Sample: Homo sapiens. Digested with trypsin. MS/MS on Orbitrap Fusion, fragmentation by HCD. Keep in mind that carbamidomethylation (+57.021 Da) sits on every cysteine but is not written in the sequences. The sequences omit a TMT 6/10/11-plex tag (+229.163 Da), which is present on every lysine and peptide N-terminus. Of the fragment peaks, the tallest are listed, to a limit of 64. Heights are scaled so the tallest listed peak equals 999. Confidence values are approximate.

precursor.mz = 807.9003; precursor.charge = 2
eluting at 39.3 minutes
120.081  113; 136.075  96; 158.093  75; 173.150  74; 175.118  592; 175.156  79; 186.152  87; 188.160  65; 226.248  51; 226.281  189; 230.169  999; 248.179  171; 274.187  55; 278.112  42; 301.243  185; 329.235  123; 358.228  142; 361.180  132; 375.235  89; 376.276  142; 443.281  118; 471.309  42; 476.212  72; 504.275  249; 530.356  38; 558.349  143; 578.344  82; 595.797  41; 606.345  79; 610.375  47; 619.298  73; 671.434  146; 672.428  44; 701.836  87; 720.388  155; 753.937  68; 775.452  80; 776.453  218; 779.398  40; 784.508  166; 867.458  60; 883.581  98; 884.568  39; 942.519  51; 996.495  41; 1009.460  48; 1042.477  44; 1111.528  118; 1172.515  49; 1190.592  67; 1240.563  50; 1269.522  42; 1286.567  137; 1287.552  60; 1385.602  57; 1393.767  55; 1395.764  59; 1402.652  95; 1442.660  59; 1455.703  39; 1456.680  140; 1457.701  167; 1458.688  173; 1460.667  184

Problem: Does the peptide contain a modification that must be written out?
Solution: No, there is none to report.

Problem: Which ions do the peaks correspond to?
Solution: {"175.12": "y_1", "274.19": "y_2", "375.24": "y_3", "504.28": "y_4", "619.30": "y_5", "1009.46": "y_8", "1172.52": "y_9", "1286.57": "y_10", "329.24": "b_1", "443.28": "b_2", "606.35": "b_3", "720.39": "b_4", "867.46": "b_5", "996.50": "b_6", "1111.53": "b_7", "1240.56": "b_8", "158.09": "y_1-NH3", "1269.52": "y_10-NH3", "301.24": "a_1", "578.34": "a_3", "120.08": "immonium F", "136.08": "immonium Y", "230.17": "whole tag"}

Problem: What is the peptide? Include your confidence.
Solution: VNYNFEDETVR
How sure: almost certain

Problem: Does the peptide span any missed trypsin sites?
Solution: Zero missed sites.